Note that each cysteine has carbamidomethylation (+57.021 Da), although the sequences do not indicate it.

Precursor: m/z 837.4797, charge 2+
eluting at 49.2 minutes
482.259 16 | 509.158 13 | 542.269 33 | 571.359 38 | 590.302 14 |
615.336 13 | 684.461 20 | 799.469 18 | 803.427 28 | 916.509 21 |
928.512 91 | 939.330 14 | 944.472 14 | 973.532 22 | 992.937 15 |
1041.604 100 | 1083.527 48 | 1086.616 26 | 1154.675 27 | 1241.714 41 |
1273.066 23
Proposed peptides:
- ATLFSLLEDIPVTVR (high)
Molecular formula: C77H128N18O23
Precursor error: +2.9 ppm
Explained intensity: 50%
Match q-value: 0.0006
Ion assignments: y5 (571.359) | y7 (799.469) | y8 (928.512) | y9 (1041.604) | y10 (1154.675) | y11 (1241.714)
Probably mixed in: LGHNFVGTEQILLGLIGEGTGIAAK, 3+, precursor 836.80. Ions: y9 (803.427) | y10 (916.509) | b10 (1083.527) | y12 (1086.616)

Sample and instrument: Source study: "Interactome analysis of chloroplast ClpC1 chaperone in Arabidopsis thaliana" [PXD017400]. Species sampled: Arabidopsis thaliana. Strep-Tactin XT affinity purification, SDS-PAGE, 6 gel slices per lane, in-gel trypsin digestion, nanoLC C18 100 min gradient, Q Exactive data-dependent MS/MS. Sample details: material: rosette leaf, StrepTactin affinity eluate. Digestion of the proteins employed trypsin. Which instrument? Q Exactive.